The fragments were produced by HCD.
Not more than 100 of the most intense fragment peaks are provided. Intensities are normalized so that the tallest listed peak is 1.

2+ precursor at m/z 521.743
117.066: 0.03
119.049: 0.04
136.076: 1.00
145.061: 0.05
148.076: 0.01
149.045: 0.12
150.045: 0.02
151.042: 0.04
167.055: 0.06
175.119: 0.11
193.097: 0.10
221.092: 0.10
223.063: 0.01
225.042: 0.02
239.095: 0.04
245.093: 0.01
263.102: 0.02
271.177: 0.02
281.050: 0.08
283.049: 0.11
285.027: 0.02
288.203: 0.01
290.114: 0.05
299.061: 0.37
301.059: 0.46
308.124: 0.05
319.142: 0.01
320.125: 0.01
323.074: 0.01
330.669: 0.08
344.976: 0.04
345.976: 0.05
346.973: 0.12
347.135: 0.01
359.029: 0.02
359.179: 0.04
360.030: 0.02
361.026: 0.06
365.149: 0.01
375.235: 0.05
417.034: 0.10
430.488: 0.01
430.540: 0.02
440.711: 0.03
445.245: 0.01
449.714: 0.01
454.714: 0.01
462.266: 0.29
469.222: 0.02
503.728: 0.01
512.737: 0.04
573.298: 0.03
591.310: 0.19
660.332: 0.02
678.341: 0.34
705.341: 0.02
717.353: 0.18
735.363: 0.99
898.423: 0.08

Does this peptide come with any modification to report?
No modifications to list.

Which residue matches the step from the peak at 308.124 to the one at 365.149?
Difference 57.025, in line with glycine (G) (residue mass 57.021).

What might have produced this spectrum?
SGYGSESSLR, probability 0.99

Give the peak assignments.
a2 at 117.066 | Y immonium at 136.076 | b2 at 145.061 | y1 at 175.119 | GY-CO internal at 193.097 | GY internal at 221.092 | y2-NH3 at 271.177 | y2 at 288.203 | b3-H2O at 290.114 | b3 at 308.124 | y6-H2O^2 at 330.669 | b4-H2O at 347.135 | y7-H2O^2 at 359.179 | b4 at 365.149 | y3 at 375.235 | y8-H2O^2 at 440.711 | y8^2 at 449.714 | y4 at 462.266 | y9-H2O^2 at 469.222 | prec-H2O^2 at 512.737 | y5-H2O at 573.298 | y5 at 591.310 | y6-H2O at 660.332 | y6 at 678.341 | y7-H2O at 717.353 | y7 at 735.363 | y8 at 898.423